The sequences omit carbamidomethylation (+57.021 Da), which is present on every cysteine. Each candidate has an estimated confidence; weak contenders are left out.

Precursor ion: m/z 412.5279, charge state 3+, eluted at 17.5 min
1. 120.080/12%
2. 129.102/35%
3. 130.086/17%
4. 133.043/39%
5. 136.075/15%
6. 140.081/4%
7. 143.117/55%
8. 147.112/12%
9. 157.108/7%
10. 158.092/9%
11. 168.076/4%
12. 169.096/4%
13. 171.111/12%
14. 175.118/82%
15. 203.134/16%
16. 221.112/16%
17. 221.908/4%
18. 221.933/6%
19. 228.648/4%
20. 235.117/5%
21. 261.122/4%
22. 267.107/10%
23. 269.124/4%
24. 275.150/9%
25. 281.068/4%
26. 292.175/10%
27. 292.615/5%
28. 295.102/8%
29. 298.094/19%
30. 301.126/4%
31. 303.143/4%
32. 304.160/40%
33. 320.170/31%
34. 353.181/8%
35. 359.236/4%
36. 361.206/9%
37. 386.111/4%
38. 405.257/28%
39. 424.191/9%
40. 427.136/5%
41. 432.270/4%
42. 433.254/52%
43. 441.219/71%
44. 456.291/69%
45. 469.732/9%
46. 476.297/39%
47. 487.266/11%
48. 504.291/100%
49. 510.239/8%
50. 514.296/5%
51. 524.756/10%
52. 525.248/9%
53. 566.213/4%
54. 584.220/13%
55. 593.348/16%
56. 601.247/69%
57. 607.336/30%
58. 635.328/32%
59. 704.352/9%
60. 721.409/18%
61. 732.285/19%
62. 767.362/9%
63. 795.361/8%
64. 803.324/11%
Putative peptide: RYIAMCHER
Match confidence: 99%
Modifications: only the fixed ones
Molecular formula: C51H82N18O14S2
Bond coverage: 7 of 8
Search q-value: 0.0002
Organism: Mus musculus
Interpreted peaks: 133.043 imm(C(cam)), 136.075 imm(Y), 157.108 y1-H2O, 158.092 y1-NH3, 175.118 y1, 221.112 y3++, 267.107 int HE, 292.175 a2, 292.615 y4-NH3++, 298.094 int CH, 301.126 y4++, 303.143 b2-NH3, 304.160 y2, 320.170 b2, 405.257 a3, 424.191 y3-NH3, 427.136 int CHE, 433.254 b3, 441.219 y3, 476.297 a4, 487.266 b4-NH3, 504.291 b4, 584.220 y4-NH3, 601.247 y4, 607.336 a5, 635.328 b5, 732.285 y5, 767.362 a6, 795.361 b6, 803.324 y6
Likely co-fragmented peptide: AVQGCGAHPAIR/3 at m/z 412.88, with 171.111 b2, 359.236 y3, 456.291 y4, 593.348 y5, 721.409 y7

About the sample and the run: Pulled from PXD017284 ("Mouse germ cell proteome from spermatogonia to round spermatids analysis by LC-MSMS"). The sample material stems from Mus musculus. The sample: material: male germ cells; fraction: fraction 3. The peptides result from digestion with trypsin. Acquisition details: instrument Q Exactive HF, fragmentation HCD.